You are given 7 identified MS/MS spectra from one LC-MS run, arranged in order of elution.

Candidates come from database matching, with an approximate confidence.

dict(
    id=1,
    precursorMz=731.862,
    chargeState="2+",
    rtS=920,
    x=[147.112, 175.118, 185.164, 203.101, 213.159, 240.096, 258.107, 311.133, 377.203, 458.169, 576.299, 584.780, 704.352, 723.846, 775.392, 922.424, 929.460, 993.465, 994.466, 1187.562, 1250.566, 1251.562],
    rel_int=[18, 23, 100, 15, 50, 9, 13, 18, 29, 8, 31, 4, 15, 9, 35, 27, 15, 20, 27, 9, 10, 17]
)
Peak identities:
y1 147.112
a2 185.164
b2 213.159
internal EQ-H2O 240.096
internal EQ 258.107
y3 377.203
y5 576.299
y6 704.352
y7 775.392
y8 922.424
y9-CH4SO 929.460
y9 993.465
b11 1187.562
y11 1250.566
Shortlist:
1. VIEQAM[+15.9949]AQAQTEK, very high, 99%
PTMs: oxidation on M6; Measured neutral mass: 1461.709 Da; Stretches of unproven order: V1-I2, E3-Q4, A9-Q10

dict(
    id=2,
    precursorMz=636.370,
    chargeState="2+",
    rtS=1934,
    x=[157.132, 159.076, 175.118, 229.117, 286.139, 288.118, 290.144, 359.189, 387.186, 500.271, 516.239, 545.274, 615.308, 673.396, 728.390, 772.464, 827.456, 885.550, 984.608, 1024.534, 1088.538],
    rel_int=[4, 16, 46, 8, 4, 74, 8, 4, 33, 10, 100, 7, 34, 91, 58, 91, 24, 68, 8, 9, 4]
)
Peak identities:
b2 159.076
y1 175.118
internal EV 229.117
internal GEV 286.139
b3 288.118
a4 359.189
b4 387.186
b5 500.271
y6 673.396
y7 772.464
y8 885.550
y9 984.608
Shortlist:
1. TGEVLVGEIAKR, very high, 99%
PTMs: none; Measured neutral mass: 1270.725 Da; Stretches of unproven order: T1-G2, G7-K11

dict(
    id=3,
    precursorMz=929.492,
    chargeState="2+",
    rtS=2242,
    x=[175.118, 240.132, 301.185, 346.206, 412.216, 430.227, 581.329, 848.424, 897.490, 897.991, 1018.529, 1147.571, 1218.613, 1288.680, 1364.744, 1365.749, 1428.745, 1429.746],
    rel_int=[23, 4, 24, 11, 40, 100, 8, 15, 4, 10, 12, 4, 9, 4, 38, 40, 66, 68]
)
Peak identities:
b3 301.185
y4 346.206
b4-H2O 412.216
b4 430.227
internal PIAEAV 581.329
y9 848.424
precursor-CH4SO^2 897.490
y11 1018.529
y12 1147.571
y13 1218.613
y15-CH4SO 1364.744
y15-CH4SO iso1 1365.749
y15 1428.745
y15 iso1 1429.746
Shortlist:
1. ATKEPIAEAVANAM[+15.9949]VGAAK, high, 90%
PTMs: oxidation on M14; Measured neutral mass: 1856.969 Da; Stretches of unproven order: A1-K3, P5-I6, A9-V10, A11-V15, G16-K19

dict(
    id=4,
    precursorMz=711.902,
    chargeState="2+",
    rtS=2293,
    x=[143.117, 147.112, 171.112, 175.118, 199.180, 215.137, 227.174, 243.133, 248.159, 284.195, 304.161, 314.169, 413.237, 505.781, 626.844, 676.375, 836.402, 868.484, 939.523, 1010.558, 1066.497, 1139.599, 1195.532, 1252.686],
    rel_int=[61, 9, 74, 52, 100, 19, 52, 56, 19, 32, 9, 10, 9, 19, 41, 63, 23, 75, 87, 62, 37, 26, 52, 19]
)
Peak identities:
a2 143.117
y1 147.112
b2 171.112
internal LT 215.137
internal LE 243.133
y2 248.159
b3 284.195
internal LEA 314.169
b4 413.237
y10^2 505.781
y12^2 626.844
y13^2 676.375
y8 868.484
y9 939.523
y10 1010.558
y11 1139.599
y12 1252.686
Shortlist:
1. AVLEAAGVHDVLTK, very high, 99%
PTMs: none; Measured neutral mass: 1421.789 Da; Stretches of unproven order: G7-L12

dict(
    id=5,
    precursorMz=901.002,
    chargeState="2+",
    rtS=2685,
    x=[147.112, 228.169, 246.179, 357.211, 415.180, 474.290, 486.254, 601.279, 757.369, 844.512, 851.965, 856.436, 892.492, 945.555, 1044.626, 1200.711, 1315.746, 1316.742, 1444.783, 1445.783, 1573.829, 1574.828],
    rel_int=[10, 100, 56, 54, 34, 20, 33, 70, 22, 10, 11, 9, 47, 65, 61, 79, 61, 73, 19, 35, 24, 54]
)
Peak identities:
y1 147.112
b2 228.169
y2 246.179
b3 357.211
y4 474.290
b4 486.254
b5 601.279
b7 757.369
y8 844.512
b8 856.436
precursor-NH3^2 892.492
y9 945.555
y10 1044.626
y12 1200.711
y13 1315.746
y13 iso1 1316.742
y14 1444.783
y15 1573.829
Shortlist:
1. VKEEDGVVTGTVIEVVK, very high, 99%
PTMs: none; Measured neutral mass: 1799.989 Da; Stretches of unproven order: V1-K2, G6-V7, G10-I13, E14-V15

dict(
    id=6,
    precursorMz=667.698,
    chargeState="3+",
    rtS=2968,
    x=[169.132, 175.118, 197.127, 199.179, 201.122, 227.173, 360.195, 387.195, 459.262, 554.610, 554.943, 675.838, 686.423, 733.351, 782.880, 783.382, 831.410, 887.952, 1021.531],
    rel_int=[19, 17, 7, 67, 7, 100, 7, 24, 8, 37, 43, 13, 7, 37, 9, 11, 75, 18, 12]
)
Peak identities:
internal PV-CO 169.132
y1 175.118
internal PV 197.127
a2 199.179
b2 227.173
y3 360.195
y4 459.262
y16^3 554.610
y16^3 iso1 554.943
y13^2 675.838
y6 686.423
y14^2 733.351
y15^2 782.880
y15^2 iso1 783.382
y16^2 831.410
y17^2 887.952
y9 1021.531
Shortlist:
1. LLLPVDGNSAGYDKVVGQR, very high, 99%
PTMs: none; Measured neutral mass: 2000.072 Da; Stretches of unproven order: G7-A10, G11-D13, K14-V15, G17-Q18

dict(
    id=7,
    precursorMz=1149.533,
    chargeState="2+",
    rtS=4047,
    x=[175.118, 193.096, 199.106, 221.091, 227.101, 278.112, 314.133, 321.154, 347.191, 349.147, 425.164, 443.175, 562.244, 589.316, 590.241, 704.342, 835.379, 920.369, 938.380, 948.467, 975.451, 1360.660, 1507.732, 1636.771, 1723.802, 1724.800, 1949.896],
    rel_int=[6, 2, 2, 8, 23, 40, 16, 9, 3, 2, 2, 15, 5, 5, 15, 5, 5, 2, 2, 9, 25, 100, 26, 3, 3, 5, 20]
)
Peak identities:
a2 193.096
internal PE-CO 199.106
b2 221.091
internal PE 227.101
b3 278.112
internal PES 314.133
a4 321.154
y3 347.191
b4 349.147
internal PESE 443.175
y5 589.316
internal PESEF 590.241
y6 704.342
y7 835.379
b9-H2O 920.369
b9 938.380
y8 948.467
y17^2 975.451
y12 1360.660
y13 1507.732
y14 1636.771
y15 1723.802
y15 iso1 1724.800
y17 1949.896
Shortlist:
1. GYGAPESEFPSEVLMDELAEK, very high, 99%
PTMs: none; Measured neutral mass: 2297.051 Da; Stretches of unproven order: G1-Y2, P5-E6, P10-V13, E17-L18, A19-K21

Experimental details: Proteins were proteolysed with trypsin. Mass spectrometer used: Q Exactive.